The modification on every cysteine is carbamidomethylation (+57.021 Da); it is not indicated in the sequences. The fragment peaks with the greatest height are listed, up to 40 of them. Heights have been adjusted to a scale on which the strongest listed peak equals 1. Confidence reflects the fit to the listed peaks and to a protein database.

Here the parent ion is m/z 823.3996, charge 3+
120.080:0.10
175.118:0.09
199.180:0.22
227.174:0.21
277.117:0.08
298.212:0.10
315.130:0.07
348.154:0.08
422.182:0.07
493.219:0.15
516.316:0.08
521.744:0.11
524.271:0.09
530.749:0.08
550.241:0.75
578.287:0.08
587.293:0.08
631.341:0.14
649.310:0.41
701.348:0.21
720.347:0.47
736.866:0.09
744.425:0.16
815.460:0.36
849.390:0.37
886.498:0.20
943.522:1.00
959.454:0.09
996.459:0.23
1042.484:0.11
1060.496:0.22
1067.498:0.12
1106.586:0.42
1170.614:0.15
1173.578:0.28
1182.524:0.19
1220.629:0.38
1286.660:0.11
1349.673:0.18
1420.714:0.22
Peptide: LSDGSERDVTIIDAFEAVGACSR (firm)
Mods: only the fixed ones
Share of listed intensity explained: 52%
Bonds covered: 12 of 22
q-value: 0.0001
Observed mass: 2467.177 Da
Residues whose order the peaks leave open: L1-T10, C21-S22
What each peak is:
120.080:0.10 immonium F
175.118:0.09 y1
199.180:0.22 n/a
227.174:0.21 n/a
277.117:0.08 int(FE)
298.212:0.10 n/a
315.130:0.07 n/a
348.154:0.08 int(AFE)
422.182:0.07 y3
493.219:0.15 y4
516.316:0.08 n/a
521.744:0.11 b10-H2O 2+
524.271:0.09 n/a
530.749:0.08 b10 2+
550.241:0.75 y5
578.287:0.08 b11-H2O 2+
587.293:0.08 b11 2+
631.341:0.14 n/a
649.310:0.41 y6
701.348:0.21 b13 2+
720.347:0.47 y7
736.866:0.09 b14 2+
744.425:0.16 n/a
815.460:0.36 n/a
849.390:0.37 y8
886.498:0.20 n/a
943.522:1.00 n/a
959.454:0.09 n/a
996.459:0.23 y9
1042.484:0.11 b10-H2O
1060.496:0.22 b10
1067.498:0.12 y10
1106.586:0.42 n/a
1170.614:0.15 n/a
1173.578:0.28 b11
1182.524:0.19 y11
1220.629:0.38 n/a
1286.660:0.11 b12
1349.673:0.18 n/a
1420.714:0.22 n/a
Probably mixed in: LLAENYGAAIDEVLR (2+, m/z 823.94): b2 227.174, b3 298.212, y4 516.316, y5 631.341, y6 744.425, y7 815.460, y8 886.498, y9 943.522, y10 1106.586, y11 1220.629, y12 1349.673, y13 1420.714

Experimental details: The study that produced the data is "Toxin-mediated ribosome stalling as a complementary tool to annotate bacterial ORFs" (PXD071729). Source organism: Mycobacterium tuberculosis H37Rv. Proteins were subjected to digestion with trypsin. Instrument used: Orbitrap Eclipse.